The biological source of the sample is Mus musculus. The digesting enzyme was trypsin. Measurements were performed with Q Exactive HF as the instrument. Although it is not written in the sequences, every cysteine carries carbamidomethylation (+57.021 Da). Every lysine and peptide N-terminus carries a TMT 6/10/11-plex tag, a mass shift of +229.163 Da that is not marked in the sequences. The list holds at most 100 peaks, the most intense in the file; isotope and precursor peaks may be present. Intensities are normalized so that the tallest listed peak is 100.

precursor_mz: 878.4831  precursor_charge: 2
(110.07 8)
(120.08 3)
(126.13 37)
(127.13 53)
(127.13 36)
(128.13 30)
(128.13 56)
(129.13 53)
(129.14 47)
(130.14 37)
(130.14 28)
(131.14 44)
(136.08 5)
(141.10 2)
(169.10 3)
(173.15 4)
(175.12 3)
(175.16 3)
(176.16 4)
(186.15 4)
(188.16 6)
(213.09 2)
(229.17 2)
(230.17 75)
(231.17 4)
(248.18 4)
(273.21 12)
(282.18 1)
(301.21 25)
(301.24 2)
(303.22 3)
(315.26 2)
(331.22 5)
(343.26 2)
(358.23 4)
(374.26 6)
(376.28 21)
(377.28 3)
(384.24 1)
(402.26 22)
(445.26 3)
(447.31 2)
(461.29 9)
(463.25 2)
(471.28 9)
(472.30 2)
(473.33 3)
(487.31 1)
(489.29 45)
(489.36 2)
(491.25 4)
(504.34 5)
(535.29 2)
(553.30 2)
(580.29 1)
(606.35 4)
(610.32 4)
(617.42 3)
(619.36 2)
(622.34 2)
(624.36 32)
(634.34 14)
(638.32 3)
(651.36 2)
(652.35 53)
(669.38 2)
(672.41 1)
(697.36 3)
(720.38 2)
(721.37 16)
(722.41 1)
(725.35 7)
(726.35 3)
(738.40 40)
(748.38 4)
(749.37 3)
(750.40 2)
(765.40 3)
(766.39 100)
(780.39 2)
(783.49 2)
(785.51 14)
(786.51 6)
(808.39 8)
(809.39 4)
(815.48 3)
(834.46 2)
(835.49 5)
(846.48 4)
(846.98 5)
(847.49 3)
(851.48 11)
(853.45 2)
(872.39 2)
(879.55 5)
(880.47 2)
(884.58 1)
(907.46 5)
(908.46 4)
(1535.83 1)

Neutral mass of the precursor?
From (m/z − 1.00728) × 2 we get 1754.952 Da.

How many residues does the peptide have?
It has 11 residues.

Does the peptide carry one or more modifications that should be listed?
Yes - oxidation on M5.

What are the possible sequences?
{"TCFSM(ox)VPALQK": 0.99}

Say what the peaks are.
230.17 whole tag | 128.13 reporter | 127.13 reporter | 129.13 reporter | 129.14 reporter | 131.14 reporter | 126.13 reporter | 130.14 reporter | 127.13 reporter | 624.36 y_9-H2O++ | 128.13 reporter | 130.14 reporter | 376.28 y_1 | 785.51 y_5 | 808.39 b_5-CH4SO | 725.35 b_4 | 786.51 y_5 13C | 907.46 b_6-CH4SO | 504.34 y_2 | 331.22 b_1 | 846.98 precursor-CH4SO++ 13C | 809.39 b_5-CH4SO 13C | 610.32 a_3 | 231.17 whole tag 13C | 491.25 b_2 | 846.48 precursor-CH4SO++ | 908.46 b_6-CH4SO 13C | 638.32 b_3 | 847.49 precursor-CH4SO++ 13C2 | 617.42 y_3 | 697.36 a_4 | 726.35 b_4 13C | 303.22 a_1 | 377.28 y_1 13C | 120.08 imm(F) | 463.25 a_2 | 872.39 b_5 | 884.58 y_6 | 487.31 y_2-NH3

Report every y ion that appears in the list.
y1, y2, y3, y5 and y6.